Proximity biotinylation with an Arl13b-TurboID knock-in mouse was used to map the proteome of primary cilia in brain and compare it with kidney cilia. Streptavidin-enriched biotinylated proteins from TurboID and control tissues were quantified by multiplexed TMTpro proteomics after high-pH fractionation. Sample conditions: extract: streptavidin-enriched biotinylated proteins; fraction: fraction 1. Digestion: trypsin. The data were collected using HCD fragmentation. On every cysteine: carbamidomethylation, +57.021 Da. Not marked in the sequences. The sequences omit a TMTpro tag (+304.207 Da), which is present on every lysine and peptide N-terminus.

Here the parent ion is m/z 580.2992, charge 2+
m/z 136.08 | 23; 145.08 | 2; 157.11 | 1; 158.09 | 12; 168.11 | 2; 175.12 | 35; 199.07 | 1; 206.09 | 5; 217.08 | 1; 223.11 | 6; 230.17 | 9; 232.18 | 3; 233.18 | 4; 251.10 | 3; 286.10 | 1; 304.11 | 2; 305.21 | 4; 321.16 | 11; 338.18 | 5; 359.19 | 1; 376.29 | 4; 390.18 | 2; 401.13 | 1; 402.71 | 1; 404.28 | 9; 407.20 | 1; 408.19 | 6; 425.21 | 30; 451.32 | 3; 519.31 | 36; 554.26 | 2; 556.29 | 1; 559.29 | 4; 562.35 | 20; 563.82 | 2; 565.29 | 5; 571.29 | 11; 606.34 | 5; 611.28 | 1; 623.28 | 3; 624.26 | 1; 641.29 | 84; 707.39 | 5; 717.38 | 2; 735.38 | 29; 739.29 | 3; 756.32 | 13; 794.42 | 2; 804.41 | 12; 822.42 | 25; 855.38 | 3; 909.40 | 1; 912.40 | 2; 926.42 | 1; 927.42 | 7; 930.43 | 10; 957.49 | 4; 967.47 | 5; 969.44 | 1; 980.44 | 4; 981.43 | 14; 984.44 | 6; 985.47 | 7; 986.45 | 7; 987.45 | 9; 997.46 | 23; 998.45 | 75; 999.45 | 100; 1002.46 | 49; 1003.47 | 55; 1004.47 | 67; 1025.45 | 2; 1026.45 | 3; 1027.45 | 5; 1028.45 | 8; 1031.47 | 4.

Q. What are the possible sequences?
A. VDSESYR
Certainty: near certain

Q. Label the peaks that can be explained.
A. 136.08: Y immonium; 157.11: y1-18; 158.09: y1-17; 175.12: y1; 199.07: int(SE-18); 217.08: int(SE); 223.11: int(SY-28); 251.10: int(SY); 286.10: int(SES-18); 304.11: int(SES); 305.21: whole tag; 321.16: y2-17; 338.18: y2; 376.29: a1; 404.28: b1; 407.20: y3-18; 408.19: y3-17; 425.21: y3; 519.31: b2; 554.26: y4; 571.29: precursor-18(2+); 606.34: b3; 623.28: y5-18; 624.26: y5-17; 641.29: y5; 707.39: a4; 717.38: b4-18; 735.38: b4; 739.29: y6-17; 756.32: y6; 794.42: a5; 804.41: b5-18; 822.42: b5; 957.49: a6; 967.47: b6-18; 985.47: b6

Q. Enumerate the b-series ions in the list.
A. b1, b2, b3, b4, b5 and b6.

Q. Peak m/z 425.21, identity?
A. The ion y3 accounts for m/z 425.21: the last 3 residues (SYR), charge 1+.

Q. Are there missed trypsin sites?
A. It has none.